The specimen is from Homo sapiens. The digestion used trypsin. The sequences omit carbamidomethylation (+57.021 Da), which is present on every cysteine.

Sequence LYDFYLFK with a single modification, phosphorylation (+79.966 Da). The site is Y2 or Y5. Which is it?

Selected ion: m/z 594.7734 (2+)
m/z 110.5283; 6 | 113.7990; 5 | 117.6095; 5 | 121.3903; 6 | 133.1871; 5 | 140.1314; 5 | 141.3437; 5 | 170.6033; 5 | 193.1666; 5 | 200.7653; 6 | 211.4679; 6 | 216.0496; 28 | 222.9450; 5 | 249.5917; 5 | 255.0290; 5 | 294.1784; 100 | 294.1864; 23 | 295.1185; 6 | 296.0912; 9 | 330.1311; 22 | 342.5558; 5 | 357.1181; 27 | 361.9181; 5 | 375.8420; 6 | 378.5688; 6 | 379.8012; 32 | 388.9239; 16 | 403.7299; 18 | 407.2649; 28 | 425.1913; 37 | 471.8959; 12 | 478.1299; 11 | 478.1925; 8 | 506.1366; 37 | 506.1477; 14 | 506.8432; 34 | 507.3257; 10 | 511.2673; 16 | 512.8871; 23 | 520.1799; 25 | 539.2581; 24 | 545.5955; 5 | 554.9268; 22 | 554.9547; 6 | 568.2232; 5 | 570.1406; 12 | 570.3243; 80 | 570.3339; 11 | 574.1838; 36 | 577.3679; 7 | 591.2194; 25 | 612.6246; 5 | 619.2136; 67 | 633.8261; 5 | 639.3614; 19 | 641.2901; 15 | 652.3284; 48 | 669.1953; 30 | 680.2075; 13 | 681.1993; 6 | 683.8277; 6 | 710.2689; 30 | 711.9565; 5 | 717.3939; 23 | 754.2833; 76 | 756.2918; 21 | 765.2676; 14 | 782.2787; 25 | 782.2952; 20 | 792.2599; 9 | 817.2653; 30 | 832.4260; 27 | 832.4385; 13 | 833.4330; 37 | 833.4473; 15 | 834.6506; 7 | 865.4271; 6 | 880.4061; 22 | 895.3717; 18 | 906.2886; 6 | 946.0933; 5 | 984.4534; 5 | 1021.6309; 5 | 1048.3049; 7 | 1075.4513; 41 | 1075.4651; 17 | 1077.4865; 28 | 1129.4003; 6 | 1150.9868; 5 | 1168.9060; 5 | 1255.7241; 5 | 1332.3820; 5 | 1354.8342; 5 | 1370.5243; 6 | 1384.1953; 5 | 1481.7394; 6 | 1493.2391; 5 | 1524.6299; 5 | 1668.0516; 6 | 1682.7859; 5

A fit to y4 at 570.3243, b4 at 619.2136 and y6 at 832.4260 is obtained with Y2 and not with Y5. The site of modification is Y2; the peptide is LY(ph)DFYLFK.

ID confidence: confident, 99%
Peak identities: y2 = 294.1784, b2 = 357.1181, y3 = 407.2649, y4 = 570.3243, a4 = 591.2194, b4 = 619.2136, internal Y(ph)DFY = 669.1953, y5 = 717.3939, a5 = 754.2833, b5 = 782.2787, y6 = 832.4260, b6 = 895.3717, y7 = 1075.4513